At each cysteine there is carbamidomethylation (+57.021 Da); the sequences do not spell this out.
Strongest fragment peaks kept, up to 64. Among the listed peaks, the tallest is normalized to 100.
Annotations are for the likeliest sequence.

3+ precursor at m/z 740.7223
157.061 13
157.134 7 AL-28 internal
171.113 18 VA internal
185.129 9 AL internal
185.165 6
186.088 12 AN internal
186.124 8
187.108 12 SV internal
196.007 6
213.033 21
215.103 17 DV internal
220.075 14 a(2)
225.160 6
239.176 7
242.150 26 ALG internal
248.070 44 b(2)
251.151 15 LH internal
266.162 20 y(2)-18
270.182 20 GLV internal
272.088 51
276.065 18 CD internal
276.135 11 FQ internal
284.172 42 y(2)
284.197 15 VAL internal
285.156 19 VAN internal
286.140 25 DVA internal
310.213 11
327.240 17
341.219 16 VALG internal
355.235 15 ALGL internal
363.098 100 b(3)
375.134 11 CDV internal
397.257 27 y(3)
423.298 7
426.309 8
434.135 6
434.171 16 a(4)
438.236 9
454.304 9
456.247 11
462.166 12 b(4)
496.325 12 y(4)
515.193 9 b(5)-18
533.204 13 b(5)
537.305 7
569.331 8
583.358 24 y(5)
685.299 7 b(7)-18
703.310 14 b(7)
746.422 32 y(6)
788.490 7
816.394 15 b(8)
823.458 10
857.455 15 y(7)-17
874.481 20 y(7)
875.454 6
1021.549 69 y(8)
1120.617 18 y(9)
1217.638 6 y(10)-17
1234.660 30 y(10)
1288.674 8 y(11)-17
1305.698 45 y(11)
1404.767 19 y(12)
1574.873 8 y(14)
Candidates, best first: {"SCDVALGLVANVFQYSVLHK": "99%"}
PTMs: only the fixed ones; Elemental formula: C100H158N26O29S; Calculated monoisotopic mass: 2219.1409 Da; Error: +1.9 ppm; Taxon: Fusobacterium nucleatum; Measured neutral mass: 2219.145 Da

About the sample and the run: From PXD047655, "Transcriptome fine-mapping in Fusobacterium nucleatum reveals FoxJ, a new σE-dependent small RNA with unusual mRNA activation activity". Sampled organism(s): Fusobacterium nucleatum subsp. nucleatum ATCC 23726. Experimental condition: strain: ATCC 23726; material: cells; genome: NZ_CP028109.1. Cleavage enzyme: trypsin. The instrument in this experiment was Orbitrap Fusion; ions were fragmented by HCD.